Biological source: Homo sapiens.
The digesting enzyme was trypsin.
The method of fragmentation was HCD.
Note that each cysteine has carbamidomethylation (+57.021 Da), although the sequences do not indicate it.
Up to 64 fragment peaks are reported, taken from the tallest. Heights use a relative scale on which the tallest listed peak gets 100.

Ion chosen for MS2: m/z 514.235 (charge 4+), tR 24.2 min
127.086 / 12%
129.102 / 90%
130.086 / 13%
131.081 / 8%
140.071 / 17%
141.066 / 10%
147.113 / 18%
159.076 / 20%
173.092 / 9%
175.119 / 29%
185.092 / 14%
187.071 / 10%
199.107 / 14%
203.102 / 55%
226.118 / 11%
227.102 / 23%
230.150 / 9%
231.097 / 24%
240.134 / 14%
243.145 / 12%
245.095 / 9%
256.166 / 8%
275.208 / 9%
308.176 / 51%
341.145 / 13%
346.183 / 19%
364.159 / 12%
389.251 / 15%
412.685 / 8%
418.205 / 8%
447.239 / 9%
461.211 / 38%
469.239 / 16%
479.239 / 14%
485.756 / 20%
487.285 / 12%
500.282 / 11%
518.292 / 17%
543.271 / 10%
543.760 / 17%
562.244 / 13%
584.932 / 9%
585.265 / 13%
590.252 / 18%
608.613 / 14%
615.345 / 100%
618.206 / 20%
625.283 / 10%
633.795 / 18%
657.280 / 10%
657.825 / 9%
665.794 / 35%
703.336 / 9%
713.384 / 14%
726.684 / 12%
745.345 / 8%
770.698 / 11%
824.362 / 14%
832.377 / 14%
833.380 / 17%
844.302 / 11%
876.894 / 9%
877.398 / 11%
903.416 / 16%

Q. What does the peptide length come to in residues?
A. 19 residues long.

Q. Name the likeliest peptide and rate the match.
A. TEASGSESRVEPPHEN[Deamidated]GNR, 98%

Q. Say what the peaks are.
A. {"y1": 175.119, "y3": 346.183, "y4": 461.211, "y5": 590.252, "y6(2+)": 364.159, "y7": 824.362, "y7(2+)": 412.685, "y15(2+)": 833.380, "y16(2+)": 876.894, "y16(3+)": 584.932, "y17(3+)": 608.613, "b2": 231.097, "a2": 203.102, "y16(3+) iso1": 585.265, "y16(2+) iso1": 877.398}

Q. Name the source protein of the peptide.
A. Serine/threonine-protein phosphatase 6 regulatory subunit 2 (PPP6R2, O75170), residues 408 to 426.